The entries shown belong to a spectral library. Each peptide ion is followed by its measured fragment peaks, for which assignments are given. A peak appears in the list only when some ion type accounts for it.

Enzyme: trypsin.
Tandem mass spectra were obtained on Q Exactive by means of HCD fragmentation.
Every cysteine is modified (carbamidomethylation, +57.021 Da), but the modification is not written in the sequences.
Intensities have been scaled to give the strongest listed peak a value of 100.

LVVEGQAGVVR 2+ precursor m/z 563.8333
#1 moz=159.078 relInt=2 ion=internal-EG-CO
#2 moz=171.149 relInt=2 ion=internal-VV-CO
#3 moz=175.119 relInt=10 ion=y1
#4 moz=185.165 relInt=50 ion=a2
#5 moz=187.071 relInt=2 ion=internal-EG
#6 moz=199.144 relInt=3 ion=internal-VV
#7 moz=201.123 relInt=17 ion=internal-VE-CO
#8 moz=213.160 relInt=44 ion=b2
#9 moz=229.119 relInt=13 ion=internal-VE
#10 moz=274.186 relInt=3 ion=y2
#11 moz=312.228 relInt=4 ion=b3
#12 moz=430.277 relInt=15 ion=y4
#13 moz=457.758 relInt=4 ion=y9++
#14 moz=501.315 relInt=12 ion=y5
#15 moz=629.368 relInt=5 ion=y6
#16 moz=686.394 relInt=71 ion=y7
#17 moz=815.438 relInt=74 ion=y8
#18 moz=914.506 relInt=100 ion=y9
ID confidence: very high

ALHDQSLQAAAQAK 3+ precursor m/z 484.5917
#1 moz=129.102 relInt=20 ion=y1-H2O
#2 moz=200.103 relInt=18 ion=internal-QA
#3 moz=218.150 relInt=22 ion=y2
#4 moz=271.140 relInt=16 ion=internal-QAA
#5 moz=329.182 relInt=19 ion=y3-NH3
#6 moz=342.176 relInt=19 ion=internal-QAAA
#7 moz=417.245 relInt=34 ion=y4
#8 moz=437.211 relInt=19 ion=b4
#9 moz=488.281 relInt=54 ion=y5
#10 moz=559.319 relInt=100 ion=y6
#11 moz=565.272 relInt=24 ion=b5
#12 moz=625.312 relInt=16 ion=y12-H2O++
#13 moz=634.291 relInt=60 ion=b6-H2O
#14 moz=652.304 relInt=83 ion=b6
#15 moz=670.351 relInt=67 ion=y7-NH3
#16 moz=687.375 relInt=39 ion=y7
#17 moz=747.374 relInt=23 ion=b7-H2O
#18 moz=765.388 relInt=18 ion=b7
ID confidence: very high

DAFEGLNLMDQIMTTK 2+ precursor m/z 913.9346
#1 moz=120.081 relInt=100 ion=Imm-F
#2 moz=129.103 relInt=23 ion=y1-H2O
#3 moz=147.113 relInt=18 ion=y1
#4 moz=187.072 relInt=15 ion=b2
#5 moz=248.161 relInt=26 ion=y2
#6 moz=277.118 relInt=27 ion=internal-FE
#7 moz=334.139 relInt=88 ion=b3
#8 moz=349.208 relInt=47 ion=y3
#9 moz=480.248 relInt=62 ion=y4
#10 moz=836.423 relInt=49 ion=y7
#11 moz=967.460 relInt=78 ion=y8
#12 moz=1080.540 relInt=23 ion=y9
#13 moz=1194.579 relInt=71 ion=y10
#14 moz=1364.687 relInt=63 ion=y12
#15 moz=1493.729 relInt=19 ion=y13
ID confidence: very high